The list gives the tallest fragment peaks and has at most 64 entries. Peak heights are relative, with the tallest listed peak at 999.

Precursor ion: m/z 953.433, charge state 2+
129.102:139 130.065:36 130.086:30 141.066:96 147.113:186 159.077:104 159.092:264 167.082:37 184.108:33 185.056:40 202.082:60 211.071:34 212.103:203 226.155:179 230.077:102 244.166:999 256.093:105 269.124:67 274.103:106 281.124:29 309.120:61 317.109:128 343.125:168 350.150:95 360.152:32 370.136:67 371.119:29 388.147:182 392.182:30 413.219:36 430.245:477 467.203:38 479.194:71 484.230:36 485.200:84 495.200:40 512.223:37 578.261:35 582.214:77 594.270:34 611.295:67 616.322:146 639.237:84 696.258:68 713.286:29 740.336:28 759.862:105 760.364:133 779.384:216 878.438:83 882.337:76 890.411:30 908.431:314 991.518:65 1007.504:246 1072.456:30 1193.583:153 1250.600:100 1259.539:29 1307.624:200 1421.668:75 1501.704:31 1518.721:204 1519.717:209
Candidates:
#1 ASDNPNGGWVEYWWPK: 0.99
Calculated monoisotopic mass: 1904.8482 Da
Cleavages seen: 14 of 15
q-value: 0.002
Protein match: Calcium:proton antiporter (THSYN_06805, A0A2K8U523)
Protein positions: 121-136
Residues the ladder does not order: A1-S2
Peaks accounted for: 244.166 (y_2) | 430.245 (y_3) | 908.431 (y_6) | 159.092 (imm W) | 1007.504 (y_7) | 779.384 (y_5) | 1519.717 (y_12 isotope) | 1518.721 (y_12) | 212.103 (int. NP) | 1307.624 (y_10) | 147.113 (y_1) | 388.147 (b_4) | 226.155 (y_2-H2O) | 1193.583 (y_8) | 616.322 (y_4) | 129.102 (y_1-H2O) | 760.364 (y_12^2+ isotope) | 317.109 (int. SDN) | 274.103 (b_3) | 759.862 (y_12^2+) | 256.093 (b_3-H2O) | 159.077 (b_2) | 230.077 (int. DN) | 1250.600 (y_9) | 141.066 (b_2-H2O) | 350.150 (int. YW) | 485.200 (b_5) | 639.237 (b_7-NH3) | 582.214 (b_6-NH3) | 882.337 (b_9-NH3) | 1421.668 (y_11) | 479.194 (int. EYW) | 696.258 (b_8-NH3) | 370.136 (b_4-H2O) | 611.295 (int. PNGGWV) | 269.124 (int. PNG) | 202.082 (int. DN-CO) | 512.223 (int. PNGGW) | 413.219 (y_3-NH3) | 578.261 (int. WVEY) | 184.108 (int. NP-CO) | 360.152 (a_4) | 1501.704 (y_12-NH3) | 392.182 (int. VEY) | 130.086 (y_1-NH3) | 371.119 (b_4-NH3) | 713.286 (b_8)

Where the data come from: The origin of the sample is Candidatus Thiodictyon syntrophicum str. Cad16. Cell pellets lysed in sodium deoxycholate, sonicated, digested with iST kit; nanoLC C18 column, Q Exactive DDA, label-free quantification with MaxQuant. Experimental condition: strain: Cad16T; genome: GCA_002813775.1; material: cells from in situ dialysis bag culture; medium: autotrophic Pfennig's medium II; setting: Lake Cadagno chemocline, in situ. The enzyme used for digestion was trypsin. Instrument: Q Exactive; fragmentation: HCD.